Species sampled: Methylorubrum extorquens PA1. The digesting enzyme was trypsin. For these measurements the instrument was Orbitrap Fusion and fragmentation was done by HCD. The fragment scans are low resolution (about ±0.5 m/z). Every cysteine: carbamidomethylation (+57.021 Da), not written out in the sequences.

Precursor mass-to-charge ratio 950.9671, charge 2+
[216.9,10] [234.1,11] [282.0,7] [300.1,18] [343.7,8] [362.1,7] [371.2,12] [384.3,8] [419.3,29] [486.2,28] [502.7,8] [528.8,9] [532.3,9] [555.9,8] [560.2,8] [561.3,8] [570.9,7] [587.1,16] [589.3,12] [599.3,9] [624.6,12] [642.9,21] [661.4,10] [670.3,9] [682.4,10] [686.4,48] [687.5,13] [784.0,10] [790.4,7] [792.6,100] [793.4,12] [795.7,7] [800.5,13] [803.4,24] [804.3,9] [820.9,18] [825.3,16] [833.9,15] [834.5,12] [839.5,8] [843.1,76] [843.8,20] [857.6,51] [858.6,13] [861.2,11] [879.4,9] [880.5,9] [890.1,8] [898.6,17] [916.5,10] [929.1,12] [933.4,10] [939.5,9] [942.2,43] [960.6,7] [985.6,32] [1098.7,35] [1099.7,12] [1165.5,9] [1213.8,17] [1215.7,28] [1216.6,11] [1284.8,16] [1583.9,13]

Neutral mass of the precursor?
Using (m/z − 1.00728) × 2, the mass is 1899.920 Da.

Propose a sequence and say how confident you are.
TDTPSDADLKGNPGIGQSK 99%

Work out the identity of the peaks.
362.1: y3 | 419.3: y4 | 532.3: y5 | 686.4: y7 | 800.5: y8 | 857.6: y9 | 985.6: y10 | 1098.7: y11 | 1213.8: y12 | 1284.8: y13 | 642.9: y13(2+) | 1583.9: y16 | 792.6: y16(2+) | 843.1: y17(2+) | 803.4: b8 | 916.5: b9 | 1215.7: b12 | 839.5: y9-H2O | 599.3: b6-H2O | 670.3: b7-H2O | 898.6: b9-H2O | 589.3: y6 or a6 | 942.2: precursor-H2O(2+) | 687.5: y7 iso1 | 804.3: b8 iso1 | 858.6: y9 iso1 | 1099.7: y11 iso1 | 1216.6: b12 iso1

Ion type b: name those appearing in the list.
b8, b9 and b12.